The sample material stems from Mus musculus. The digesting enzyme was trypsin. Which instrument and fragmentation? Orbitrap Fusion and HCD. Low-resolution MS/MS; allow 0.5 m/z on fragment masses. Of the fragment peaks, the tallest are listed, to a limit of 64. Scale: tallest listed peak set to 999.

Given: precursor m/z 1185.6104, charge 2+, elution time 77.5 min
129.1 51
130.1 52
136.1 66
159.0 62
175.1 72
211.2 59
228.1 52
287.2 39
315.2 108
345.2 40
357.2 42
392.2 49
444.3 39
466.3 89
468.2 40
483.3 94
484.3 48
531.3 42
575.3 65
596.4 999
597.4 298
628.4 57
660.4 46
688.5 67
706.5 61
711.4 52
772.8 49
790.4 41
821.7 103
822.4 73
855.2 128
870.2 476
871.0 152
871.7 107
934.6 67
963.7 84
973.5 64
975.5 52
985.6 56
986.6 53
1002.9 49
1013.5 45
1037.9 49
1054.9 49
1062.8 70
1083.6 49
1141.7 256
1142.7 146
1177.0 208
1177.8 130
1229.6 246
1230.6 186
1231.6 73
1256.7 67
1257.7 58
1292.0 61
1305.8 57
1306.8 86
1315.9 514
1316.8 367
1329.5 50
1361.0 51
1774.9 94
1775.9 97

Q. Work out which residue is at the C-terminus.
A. Arginine, written R.

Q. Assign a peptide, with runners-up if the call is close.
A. ARSPYLPAEEDALFVDLPGGPR
Certainty: confident

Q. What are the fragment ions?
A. 175.1 y1; 483.3 y5; 596.4 y6; 711.4 y7; 1141.7 y11; 1256.7 y12; 228.1 b2; 315.2 b3; 575.3 b5; 688.5 b6; 985.6 b9; 1229.6 b11; 1774.9 b16; 466.3 y5-NH3; 211.2 b2-NH3; 821.7 b15-H2O²⁺; 287.2 a3; 660.4 a6; 136.1 immonium Y; 597.4 y6 isotope; 1142.7 y11 isotope; 1230.6 b11 isotope; 1257.7 y12 isotope; 1775.9 b16 isotope

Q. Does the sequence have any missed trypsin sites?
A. Yes; the enzyme missed 1, after R2.

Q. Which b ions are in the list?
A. b2, b3, b5, b6, b9, b11 and b16.